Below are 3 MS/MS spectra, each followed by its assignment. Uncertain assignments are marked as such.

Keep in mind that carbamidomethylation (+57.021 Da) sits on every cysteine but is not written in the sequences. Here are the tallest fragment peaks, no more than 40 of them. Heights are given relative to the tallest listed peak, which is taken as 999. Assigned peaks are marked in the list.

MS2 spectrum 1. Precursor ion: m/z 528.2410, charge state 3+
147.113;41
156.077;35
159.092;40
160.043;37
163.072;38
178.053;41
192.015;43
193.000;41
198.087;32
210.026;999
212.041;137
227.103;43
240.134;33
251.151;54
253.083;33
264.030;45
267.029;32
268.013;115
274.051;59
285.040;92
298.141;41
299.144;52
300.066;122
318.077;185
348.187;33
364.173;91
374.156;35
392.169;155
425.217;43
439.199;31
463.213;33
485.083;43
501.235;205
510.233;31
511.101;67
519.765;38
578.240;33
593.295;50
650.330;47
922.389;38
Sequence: unidentified

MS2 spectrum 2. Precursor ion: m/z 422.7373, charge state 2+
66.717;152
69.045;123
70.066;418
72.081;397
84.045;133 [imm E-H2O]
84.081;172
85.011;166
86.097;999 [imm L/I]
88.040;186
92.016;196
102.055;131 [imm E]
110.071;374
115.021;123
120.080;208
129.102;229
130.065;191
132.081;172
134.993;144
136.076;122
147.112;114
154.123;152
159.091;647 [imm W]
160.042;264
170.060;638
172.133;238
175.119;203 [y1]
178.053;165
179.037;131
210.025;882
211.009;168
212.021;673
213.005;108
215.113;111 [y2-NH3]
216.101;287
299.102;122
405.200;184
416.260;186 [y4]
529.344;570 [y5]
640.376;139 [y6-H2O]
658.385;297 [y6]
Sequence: WELALGR
Match probability: 0.85
Other contenders: none
Formula: C39H61N11O10
Mass error: -0.3 ppm
Matched intensity: 31%
Cleavages seen: 4 of 6
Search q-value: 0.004
Protein's organism: Homo sapiens
Stretches of unproven order: A4-G6

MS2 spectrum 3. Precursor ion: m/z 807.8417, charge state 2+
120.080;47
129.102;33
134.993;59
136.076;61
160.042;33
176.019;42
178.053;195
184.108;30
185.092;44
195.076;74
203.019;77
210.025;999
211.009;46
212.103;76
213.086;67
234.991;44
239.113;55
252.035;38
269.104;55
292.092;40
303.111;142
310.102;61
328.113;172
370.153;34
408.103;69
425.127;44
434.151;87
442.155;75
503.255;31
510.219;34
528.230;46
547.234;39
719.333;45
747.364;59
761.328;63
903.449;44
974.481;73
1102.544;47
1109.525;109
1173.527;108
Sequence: no confident match

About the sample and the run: The sample was obtained from Homo sapiens. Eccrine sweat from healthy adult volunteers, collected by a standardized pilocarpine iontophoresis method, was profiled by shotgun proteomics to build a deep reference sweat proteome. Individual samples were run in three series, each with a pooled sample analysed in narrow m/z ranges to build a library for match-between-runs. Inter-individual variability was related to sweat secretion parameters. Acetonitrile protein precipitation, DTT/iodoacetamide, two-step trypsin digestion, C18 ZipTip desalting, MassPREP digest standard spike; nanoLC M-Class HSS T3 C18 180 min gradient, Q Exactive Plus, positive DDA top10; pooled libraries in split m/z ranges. Enzyme: trypsin. Mass spectrometer used: Q Exactive Plus. Peaks come from MaxQuant's processed lists, in which most multiply charged fragments are given as 1+.